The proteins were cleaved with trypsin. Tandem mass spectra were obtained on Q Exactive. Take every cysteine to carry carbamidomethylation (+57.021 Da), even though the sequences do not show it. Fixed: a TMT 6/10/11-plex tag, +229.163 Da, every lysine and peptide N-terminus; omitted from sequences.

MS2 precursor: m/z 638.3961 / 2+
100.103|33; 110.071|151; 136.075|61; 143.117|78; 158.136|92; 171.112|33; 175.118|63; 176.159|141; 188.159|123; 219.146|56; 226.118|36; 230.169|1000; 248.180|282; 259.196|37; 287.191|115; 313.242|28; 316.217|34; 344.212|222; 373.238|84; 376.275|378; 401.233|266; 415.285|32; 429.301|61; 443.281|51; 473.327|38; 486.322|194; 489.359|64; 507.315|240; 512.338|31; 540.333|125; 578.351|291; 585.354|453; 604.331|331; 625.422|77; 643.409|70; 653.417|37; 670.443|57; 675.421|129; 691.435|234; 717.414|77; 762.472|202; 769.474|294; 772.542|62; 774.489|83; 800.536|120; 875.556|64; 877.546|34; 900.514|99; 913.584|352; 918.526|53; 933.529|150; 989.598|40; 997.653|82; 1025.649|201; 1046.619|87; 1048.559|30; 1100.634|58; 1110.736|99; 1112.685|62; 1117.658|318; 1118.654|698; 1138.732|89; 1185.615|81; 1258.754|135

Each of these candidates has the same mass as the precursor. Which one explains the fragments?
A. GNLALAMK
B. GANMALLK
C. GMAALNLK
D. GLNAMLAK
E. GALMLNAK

A (GNLALAMK). Matching the b and y ions to the spectrum gives 12 for A, 5 for B, 5 for C, 7 for D and 4 for E.

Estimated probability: 99%
Labelled peaks: 376.28 y1; 507.32 y2; 578.35 y3; 691.44 y4; 762.47 y5; 875.56 y6; 989.60 y7; 287.19 b1; 401.23 b2; 585.35 b4; 769.47 b6; 900.51 b7; 259.20 a1; 373.24 a2; 486.32 a3; 230.17 whole tag